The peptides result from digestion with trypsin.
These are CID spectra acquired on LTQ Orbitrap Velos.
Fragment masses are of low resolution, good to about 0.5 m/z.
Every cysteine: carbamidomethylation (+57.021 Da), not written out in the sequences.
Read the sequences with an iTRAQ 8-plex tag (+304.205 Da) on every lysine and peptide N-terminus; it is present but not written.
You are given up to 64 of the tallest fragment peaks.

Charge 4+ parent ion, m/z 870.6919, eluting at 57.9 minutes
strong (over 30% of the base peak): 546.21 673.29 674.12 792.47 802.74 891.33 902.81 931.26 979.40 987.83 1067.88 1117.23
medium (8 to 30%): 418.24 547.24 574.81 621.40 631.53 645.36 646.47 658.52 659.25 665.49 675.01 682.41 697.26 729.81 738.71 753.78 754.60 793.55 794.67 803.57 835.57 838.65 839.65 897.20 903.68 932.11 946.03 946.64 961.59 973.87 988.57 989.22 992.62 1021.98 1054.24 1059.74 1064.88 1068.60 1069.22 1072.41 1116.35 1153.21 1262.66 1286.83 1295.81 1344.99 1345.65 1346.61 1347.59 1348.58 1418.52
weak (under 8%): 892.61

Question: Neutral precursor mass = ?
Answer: Take the m/z, subtract 1.00728, multiply what remains by 4, and you get 3478.738 Da.

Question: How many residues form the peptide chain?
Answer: 27 amino acid residues.

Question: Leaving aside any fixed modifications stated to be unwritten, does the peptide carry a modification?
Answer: None to report.

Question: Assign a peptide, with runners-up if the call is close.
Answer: LSHLDYDITLQEAGLCPQETVFVQERN
Est. probability: 0.99

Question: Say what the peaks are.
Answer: y3 or b1 = 418.24, y4 = 546.21, y4 iso1 = 547.24, b7 2+ = 574.81, b8 2+ = 631.53, y5 = 645.36, y5 iso1 = 646.47, y11 2+ = 674.12, b10 2+ = 738.71, y12 2+ = 753.78, y6 = 792.47, y6 iso1 = 793.55, b11 2+ = 802.74, y7 = 891.33, b13 2+ = 902.81, b14 2+ = 931.26, b15 2+ = 987.83, y8 or y25 3+ = 992.62, y18 2+ = 1059.74, b16 2+ = 1067.88, b17 2+ = 1116.35, b21 2+ = 1344.99, y11 = 1346.61, y11 iso1 = 1347.59, b22 2+ = 1418.52

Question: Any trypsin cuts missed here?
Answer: Missed after R26; count 1.